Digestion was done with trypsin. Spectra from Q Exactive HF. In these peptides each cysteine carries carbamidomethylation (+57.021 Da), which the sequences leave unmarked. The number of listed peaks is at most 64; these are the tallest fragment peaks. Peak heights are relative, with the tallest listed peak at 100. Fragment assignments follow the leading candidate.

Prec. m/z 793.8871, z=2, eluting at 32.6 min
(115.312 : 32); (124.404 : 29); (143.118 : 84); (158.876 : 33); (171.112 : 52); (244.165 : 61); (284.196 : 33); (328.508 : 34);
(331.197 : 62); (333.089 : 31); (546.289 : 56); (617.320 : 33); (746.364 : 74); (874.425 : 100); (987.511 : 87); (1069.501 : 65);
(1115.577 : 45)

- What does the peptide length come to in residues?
  Peptide length = 15 residues.

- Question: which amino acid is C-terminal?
  K (lysine).

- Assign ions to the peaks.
  143.12 a2, 171.11 b2, 244.17 y2, 331.20 y3, 546.29 y5, 617.32 y6, 746.36 y7, 874.43 y8, 987.51 y9, 1115.58 y10

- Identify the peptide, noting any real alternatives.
  GIGDEQLQEASQSPK
Match probability: 0.99